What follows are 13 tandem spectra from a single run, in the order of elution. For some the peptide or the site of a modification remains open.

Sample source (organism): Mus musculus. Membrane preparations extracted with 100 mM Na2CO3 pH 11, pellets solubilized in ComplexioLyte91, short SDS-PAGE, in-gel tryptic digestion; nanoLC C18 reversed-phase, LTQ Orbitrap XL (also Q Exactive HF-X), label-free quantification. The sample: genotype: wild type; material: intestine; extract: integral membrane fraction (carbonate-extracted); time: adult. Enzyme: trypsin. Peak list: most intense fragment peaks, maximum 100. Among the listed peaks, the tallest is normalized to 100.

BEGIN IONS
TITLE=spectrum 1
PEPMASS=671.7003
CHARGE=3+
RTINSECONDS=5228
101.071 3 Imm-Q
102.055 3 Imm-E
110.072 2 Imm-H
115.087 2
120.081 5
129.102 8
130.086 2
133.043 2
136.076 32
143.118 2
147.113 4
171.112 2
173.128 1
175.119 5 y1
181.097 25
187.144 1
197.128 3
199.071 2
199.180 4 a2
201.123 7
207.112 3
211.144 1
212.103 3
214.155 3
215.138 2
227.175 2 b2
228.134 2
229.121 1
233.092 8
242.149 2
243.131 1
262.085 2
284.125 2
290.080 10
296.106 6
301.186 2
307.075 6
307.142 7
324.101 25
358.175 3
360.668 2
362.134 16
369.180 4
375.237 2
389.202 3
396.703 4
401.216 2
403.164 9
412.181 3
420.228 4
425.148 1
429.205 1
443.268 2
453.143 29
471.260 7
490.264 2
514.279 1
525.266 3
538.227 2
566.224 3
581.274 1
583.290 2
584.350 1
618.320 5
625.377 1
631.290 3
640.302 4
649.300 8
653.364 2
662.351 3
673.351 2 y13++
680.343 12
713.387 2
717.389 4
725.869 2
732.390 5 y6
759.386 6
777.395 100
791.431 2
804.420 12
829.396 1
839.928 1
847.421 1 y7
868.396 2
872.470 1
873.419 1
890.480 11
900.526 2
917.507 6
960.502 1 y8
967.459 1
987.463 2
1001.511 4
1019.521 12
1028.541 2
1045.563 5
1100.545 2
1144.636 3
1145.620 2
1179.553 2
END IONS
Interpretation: LLEAQIATGGVIDPVHSHR [0.55]
Likely interfering peptide: YC[Carbamidomethyl]ELPPYLC[Carbamidomethyl]K (2+), giving y1 147.11, y2 307.14, b2 324.10, y3 420.23, b3 453.14, b4 566.22, y4 583.29, y5 680.34, y6 777.40, y7 890.48, y8 1019.52, y9 1179.55

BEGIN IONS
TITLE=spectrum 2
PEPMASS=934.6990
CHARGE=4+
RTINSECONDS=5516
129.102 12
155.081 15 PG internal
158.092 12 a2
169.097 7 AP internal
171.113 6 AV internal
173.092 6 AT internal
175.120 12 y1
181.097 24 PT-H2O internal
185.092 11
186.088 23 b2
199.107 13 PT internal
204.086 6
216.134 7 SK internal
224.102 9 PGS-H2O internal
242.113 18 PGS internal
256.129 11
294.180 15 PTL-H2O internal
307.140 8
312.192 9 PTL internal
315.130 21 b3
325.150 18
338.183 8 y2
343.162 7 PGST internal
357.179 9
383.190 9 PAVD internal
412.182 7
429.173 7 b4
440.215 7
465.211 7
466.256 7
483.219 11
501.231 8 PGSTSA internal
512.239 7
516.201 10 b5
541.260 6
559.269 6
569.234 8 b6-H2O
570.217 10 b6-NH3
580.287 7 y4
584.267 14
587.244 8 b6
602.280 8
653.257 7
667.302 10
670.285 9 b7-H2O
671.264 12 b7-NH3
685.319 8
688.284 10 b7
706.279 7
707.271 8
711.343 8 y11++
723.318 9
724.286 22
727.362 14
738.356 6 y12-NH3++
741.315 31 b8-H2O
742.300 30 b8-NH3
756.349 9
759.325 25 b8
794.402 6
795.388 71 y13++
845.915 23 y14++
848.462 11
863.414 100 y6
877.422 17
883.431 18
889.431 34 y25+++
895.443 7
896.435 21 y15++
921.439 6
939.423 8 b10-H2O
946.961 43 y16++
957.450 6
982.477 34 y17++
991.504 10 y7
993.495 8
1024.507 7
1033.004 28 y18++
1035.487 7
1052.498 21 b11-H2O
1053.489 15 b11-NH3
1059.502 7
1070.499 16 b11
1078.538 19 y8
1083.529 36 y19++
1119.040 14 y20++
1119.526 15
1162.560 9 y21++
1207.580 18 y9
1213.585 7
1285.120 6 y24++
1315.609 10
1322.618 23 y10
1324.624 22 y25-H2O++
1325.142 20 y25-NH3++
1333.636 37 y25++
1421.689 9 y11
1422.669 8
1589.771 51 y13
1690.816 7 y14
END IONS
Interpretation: NAENSATAPTLPGSTSATTATTTPAVDESKPWNQYR [0.99]
Explained intensity: 74%

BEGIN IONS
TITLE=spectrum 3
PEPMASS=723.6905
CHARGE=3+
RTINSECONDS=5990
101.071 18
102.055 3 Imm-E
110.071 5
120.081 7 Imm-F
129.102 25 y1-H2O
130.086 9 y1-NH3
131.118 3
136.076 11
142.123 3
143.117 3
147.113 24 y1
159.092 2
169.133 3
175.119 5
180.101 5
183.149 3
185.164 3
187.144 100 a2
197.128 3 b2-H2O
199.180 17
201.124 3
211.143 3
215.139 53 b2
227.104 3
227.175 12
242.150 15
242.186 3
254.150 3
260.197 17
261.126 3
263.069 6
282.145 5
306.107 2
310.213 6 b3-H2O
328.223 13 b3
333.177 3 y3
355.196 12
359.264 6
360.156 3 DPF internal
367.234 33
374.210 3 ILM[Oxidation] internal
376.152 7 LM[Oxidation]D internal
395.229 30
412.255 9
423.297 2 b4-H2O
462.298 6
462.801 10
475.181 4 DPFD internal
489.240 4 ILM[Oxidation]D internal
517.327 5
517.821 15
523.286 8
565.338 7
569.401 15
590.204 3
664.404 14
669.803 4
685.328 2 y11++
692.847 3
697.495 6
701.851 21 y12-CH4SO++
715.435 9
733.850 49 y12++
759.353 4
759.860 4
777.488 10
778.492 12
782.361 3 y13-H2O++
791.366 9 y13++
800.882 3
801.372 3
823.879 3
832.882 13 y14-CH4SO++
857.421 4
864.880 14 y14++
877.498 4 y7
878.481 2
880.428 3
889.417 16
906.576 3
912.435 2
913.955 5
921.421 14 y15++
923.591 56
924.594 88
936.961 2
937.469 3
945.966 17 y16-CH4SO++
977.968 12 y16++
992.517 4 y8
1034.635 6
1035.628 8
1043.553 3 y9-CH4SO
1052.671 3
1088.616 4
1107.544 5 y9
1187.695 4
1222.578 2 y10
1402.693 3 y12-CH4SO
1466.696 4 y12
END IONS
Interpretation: TIILM[Oxidation]DPFDDDLM[Oxidation]KRGEK [0.99]
Explained intensity: 43%

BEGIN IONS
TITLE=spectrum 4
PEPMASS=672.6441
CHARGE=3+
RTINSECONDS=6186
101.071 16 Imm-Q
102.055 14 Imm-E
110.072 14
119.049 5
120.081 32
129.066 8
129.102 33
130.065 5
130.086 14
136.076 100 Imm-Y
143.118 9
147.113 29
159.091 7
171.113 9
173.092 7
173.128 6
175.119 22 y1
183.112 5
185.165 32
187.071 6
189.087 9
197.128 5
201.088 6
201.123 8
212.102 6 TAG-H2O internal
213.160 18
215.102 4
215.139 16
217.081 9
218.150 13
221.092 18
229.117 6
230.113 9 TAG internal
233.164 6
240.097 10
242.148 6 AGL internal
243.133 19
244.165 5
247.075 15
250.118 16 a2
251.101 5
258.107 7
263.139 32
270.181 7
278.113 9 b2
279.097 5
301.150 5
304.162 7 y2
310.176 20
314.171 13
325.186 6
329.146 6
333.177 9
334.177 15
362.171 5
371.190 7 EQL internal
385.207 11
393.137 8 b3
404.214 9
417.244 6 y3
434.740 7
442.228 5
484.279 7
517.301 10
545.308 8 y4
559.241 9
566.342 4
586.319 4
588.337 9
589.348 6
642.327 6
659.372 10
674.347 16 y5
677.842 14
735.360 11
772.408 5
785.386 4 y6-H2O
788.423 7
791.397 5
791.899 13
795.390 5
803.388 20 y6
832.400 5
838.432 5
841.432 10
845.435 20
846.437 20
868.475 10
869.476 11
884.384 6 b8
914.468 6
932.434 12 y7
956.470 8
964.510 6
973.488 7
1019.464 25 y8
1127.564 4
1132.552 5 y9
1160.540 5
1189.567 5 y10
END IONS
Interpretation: NYDVYTAGLSEEEQLER [0.99]
Explained intensity: 29%

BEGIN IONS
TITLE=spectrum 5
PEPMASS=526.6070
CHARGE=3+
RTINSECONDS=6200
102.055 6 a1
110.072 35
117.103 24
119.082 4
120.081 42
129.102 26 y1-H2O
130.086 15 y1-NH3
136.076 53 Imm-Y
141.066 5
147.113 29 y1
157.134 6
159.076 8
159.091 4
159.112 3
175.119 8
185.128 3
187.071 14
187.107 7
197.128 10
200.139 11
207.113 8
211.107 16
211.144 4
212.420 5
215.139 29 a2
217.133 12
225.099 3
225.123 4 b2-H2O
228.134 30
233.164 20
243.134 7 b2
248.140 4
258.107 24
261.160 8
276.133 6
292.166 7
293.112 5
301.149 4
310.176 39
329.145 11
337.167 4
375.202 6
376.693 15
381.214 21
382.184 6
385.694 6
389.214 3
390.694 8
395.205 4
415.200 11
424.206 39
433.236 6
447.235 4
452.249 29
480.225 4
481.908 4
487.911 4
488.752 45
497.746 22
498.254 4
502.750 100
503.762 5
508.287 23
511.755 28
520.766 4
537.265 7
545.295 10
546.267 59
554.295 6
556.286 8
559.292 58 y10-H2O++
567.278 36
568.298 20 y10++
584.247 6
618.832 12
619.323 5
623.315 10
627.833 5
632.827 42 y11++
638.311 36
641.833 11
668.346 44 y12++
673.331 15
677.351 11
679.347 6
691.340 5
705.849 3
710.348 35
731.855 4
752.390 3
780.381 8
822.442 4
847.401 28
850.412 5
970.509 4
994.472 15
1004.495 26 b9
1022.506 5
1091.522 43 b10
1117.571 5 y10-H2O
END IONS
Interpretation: EIAEAYDVLSDPKK [0.25]
Likely interfering peptide: ELYERPPHLFAIADAAYK (4+), giving y2 310.18, y3 381.21, y4 452.25, y5 567.28, y6 638.31, b5 691.34, b8 1022.51

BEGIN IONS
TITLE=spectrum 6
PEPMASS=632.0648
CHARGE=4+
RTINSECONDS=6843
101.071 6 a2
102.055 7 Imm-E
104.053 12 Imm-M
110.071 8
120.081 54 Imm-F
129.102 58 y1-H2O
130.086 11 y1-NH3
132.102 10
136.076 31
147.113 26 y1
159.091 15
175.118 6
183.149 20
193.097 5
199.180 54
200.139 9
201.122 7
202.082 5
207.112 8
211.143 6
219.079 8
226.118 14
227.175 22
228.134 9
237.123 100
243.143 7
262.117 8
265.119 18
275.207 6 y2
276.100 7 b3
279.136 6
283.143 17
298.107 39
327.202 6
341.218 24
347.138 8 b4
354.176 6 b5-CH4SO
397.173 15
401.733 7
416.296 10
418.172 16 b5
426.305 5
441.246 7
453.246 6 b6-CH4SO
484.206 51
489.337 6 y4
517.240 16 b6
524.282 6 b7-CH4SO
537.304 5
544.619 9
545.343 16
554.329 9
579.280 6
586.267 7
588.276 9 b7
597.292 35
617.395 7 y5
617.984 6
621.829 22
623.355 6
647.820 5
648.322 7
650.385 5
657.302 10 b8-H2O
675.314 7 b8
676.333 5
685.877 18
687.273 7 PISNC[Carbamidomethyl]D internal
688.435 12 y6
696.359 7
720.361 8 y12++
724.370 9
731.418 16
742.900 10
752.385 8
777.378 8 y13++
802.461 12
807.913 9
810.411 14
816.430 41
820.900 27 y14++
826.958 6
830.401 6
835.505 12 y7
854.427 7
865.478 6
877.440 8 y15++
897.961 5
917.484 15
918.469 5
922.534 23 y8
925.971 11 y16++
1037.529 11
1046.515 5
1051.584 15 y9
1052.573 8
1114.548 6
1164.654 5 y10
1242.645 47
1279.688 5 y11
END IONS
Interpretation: AGM[Oxidation]AAVASPISNC[Carbamidomethyl]DLESFAQTLKK [0.99]
Explained intensity: 30%

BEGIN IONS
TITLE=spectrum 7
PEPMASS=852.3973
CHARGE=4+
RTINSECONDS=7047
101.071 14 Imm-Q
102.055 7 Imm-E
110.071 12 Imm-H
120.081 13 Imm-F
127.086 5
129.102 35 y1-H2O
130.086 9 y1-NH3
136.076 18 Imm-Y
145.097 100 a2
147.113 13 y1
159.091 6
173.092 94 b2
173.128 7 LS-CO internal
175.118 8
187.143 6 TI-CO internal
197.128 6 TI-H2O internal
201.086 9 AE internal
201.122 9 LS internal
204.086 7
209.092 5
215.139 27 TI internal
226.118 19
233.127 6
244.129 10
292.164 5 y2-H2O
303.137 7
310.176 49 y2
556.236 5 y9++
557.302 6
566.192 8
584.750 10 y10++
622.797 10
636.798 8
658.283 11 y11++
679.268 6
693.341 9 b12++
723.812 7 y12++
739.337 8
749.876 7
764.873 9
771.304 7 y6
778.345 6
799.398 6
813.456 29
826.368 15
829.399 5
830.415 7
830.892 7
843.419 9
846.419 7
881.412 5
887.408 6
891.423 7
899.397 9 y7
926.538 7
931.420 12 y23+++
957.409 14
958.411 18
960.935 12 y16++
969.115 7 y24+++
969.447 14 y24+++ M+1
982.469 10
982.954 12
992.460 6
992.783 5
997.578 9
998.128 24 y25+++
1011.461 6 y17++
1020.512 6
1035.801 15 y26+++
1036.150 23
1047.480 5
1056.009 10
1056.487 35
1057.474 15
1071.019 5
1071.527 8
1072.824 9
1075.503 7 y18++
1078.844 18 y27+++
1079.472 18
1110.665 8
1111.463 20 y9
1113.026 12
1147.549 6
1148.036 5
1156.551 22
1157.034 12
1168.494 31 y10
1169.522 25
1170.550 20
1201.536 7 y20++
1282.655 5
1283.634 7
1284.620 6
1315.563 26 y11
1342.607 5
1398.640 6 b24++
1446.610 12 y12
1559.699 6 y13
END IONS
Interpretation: TAELSLDQFHDKTPYTIMFGPDKC[Carbamidomethyl]GEDYK [0.99]
Explained intensity: 55%
Likely interfering peptide: DKSLFWENNHLLVMSYGENTR (3+), giving y1 175.12, b2 244.13, y6 739.34, y7 826.37, y8 957.41, y9 1056.49, y11 1282.66

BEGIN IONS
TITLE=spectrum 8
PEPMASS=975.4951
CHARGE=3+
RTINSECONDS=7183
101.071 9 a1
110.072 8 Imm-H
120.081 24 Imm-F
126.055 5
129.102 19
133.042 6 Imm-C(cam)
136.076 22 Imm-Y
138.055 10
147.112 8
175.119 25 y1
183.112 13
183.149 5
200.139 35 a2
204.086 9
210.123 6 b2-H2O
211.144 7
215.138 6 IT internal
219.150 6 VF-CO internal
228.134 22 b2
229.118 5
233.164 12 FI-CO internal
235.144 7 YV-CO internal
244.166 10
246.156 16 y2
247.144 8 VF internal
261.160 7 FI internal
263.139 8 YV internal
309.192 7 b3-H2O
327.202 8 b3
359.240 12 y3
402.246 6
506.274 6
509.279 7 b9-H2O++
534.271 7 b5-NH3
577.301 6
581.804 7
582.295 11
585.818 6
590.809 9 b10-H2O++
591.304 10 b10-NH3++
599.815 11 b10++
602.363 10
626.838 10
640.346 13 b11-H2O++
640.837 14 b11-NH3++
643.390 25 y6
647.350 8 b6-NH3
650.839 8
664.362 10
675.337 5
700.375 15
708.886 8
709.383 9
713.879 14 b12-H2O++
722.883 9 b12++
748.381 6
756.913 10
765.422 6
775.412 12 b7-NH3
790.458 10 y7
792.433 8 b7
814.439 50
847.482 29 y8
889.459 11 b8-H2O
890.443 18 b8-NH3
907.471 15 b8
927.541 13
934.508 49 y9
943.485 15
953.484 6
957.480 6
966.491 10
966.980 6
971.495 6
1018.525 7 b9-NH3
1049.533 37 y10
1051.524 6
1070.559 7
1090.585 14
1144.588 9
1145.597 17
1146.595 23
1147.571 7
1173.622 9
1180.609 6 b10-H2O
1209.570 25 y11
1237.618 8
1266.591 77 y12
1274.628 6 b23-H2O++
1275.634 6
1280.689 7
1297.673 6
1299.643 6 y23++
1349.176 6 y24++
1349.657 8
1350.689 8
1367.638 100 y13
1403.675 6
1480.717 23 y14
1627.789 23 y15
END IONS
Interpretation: QVVSHLQDKYVFITGC[Carbamidomethyl]DSGFGNLLAR [0.99]
Explained intensity: 64%

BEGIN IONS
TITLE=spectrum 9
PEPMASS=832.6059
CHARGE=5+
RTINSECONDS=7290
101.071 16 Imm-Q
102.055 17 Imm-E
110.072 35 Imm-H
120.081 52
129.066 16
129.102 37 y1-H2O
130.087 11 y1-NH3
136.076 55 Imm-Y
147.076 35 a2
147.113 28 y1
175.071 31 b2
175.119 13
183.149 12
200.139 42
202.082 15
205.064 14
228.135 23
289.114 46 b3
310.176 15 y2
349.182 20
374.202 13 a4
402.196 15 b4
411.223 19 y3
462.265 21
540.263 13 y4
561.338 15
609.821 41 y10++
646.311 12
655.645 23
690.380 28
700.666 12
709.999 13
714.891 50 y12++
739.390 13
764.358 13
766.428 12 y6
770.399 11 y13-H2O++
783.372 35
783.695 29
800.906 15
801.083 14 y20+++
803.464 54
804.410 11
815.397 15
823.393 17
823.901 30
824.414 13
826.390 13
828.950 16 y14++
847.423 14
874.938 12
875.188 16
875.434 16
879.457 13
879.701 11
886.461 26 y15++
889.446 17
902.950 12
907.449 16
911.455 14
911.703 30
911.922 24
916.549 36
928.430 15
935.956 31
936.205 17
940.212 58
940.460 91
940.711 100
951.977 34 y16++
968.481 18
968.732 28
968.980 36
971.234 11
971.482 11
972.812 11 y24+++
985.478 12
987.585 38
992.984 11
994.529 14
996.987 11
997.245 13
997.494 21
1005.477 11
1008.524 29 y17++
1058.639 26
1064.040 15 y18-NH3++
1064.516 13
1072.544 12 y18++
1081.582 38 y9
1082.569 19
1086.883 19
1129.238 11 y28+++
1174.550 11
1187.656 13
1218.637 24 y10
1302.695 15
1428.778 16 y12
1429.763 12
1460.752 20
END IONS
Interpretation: SSNLDEQQELVERDDEKQLMDVEPIHSDILLETYK [0.99]
Explained intensity: 33%
Likely interfering peptide: GM[Oxidation]GTDEAAIIEVLSSR (2+), giving y1 175.12, b2 205.06, y3 349.18, y4 462.27, y5 561.34, y6 690.38, y7 803.46, y8 916.55, y9 987.59, y11 1187.66, y12 1302.70, y14 1460.75

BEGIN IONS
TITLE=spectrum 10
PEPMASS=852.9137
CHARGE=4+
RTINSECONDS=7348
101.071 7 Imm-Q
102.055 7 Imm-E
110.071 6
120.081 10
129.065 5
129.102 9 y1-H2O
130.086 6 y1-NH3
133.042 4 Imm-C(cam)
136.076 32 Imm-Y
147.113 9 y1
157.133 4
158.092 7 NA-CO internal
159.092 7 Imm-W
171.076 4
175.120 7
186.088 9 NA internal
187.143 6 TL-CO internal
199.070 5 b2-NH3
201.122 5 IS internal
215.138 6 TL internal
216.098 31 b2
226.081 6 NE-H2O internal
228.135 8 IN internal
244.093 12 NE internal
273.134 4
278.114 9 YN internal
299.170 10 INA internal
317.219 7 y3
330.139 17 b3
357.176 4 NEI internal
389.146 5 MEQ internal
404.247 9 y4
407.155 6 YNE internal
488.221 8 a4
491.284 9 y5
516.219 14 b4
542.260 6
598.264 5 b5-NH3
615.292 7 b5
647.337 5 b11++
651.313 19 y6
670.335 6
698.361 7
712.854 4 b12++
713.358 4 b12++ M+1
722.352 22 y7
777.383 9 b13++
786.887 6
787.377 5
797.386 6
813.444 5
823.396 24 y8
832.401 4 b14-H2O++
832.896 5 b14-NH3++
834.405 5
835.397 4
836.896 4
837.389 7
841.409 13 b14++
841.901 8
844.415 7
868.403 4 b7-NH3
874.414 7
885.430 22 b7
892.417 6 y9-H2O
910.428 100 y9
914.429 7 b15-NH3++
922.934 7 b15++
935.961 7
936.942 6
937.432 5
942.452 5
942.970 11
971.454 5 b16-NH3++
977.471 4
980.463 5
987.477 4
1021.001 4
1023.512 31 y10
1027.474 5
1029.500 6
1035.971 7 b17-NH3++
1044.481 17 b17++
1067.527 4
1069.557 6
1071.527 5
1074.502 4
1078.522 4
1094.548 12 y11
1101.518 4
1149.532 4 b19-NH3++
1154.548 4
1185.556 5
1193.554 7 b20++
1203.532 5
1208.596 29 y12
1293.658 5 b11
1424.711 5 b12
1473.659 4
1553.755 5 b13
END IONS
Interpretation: TNNWVNRPPTLMEQYNEINAISTAC[Carbamidomethyl]SSGLK [0.99]
Explained intensity: 75%

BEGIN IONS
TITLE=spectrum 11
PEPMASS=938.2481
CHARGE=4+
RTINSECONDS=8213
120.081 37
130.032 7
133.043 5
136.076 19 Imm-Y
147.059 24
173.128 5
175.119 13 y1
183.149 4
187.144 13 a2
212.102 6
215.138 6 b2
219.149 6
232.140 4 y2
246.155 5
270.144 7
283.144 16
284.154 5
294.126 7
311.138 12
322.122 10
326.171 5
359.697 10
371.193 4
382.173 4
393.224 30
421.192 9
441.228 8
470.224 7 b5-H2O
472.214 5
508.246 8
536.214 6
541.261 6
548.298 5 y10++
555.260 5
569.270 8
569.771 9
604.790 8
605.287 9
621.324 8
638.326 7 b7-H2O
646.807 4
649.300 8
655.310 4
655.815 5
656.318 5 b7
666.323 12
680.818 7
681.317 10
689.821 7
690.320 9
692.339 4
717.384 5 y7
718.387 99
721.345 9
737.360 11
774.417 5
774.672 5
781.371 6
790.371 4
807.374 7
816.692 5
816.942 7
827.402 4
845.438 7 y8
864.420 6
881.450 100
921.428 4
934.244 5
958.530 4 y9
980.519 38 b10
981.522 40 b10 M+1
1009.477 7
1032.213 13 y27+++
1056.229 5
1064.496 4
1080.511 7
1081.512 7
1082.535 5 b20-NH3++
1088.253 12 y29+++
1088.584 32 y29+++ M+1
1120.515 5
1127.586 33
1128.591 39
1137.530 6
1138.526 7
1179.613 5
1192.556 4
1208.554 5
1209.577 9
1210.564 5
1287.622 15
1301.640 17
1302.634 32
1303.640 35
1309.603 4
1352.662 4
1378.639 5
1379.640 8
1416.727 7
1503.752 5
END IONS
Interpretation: TLDGTPAPNIDKTELVERTEYLVVHLQGSLVEGR [0.90]
Explained intensity: 20%

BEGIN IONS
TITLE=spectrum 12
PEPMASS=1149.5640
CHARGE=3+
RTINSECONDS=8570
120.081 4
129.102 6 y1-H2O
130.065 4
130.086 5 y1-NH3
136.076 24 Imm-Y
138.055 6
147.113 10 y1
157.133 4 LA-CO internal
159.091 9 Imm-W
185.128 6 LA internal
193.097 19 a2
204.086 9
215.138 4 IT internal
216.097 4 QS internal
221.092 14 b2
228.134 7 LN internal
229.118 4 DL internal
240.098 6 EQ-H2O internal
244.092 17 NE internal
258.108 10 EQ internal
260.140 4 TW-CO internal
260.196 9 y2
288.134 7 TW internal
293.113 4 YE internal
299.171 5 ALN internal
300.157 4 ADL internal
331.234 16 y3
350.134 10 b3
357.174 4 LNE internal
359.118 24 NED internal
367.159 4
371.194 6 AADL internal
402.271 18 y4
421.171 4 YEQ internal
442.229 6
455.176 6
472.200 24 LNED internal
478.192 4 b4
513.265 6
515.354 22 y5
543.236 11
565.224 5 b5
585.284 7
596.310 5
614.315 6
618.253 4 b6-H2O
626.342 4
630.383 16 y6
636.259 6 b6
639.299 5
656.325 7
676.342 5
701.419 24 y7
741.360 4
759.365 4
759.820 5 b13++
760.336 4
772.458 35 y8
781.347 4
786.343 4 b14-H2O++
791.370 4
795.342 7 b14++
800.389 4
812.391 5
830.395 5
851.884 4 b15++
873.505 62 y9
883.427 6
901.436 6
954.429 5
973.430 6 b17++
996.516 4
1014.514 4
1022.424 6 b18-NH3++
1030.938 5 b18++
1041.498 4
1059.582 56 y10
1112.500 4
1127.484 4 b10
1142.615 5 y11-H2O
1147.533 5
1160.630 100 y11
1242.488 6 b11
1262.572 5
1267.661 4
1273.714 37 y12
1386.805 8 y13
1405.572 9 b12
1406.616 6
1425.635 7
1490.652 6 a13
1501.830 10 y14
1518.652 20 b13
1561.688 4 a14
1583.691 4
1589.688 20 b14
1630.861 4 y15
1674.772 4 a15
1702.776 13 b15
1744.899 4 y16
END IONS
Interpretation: GYEQSAYDGRDYLALNEDLITWTAADLAALK [0.99]
Explained intensity: 81%

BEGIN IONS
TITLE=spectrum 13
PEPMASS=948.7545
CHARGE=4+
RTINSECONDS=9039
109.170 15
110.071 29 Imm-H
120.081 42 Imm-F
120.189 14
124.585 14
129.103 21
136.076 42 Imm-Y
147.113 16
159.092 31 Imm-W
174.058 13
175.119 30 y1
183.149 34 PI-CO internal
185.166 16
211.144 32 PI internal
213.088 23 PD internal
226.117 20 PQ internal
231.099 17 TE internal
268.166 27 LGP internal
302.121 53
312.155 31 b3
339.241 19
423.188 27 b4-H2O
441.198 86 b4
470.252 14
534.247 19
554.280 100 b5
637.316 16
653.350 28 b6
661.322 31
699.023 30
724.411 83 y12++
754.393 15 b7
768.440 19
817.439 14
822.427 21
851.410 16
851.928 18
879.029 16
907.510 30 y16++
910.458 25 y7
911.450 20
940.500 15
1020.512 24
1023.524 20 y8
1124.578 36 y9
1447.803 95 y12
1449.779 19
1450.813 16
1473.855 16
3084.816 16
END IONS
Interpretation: [Gln->pyro-Glu]-QVTELVTTYPQGFMTWLGPIVPLITLC[Carbamidomethyl]HPDIIR [0.90]
Explained intensity: 63%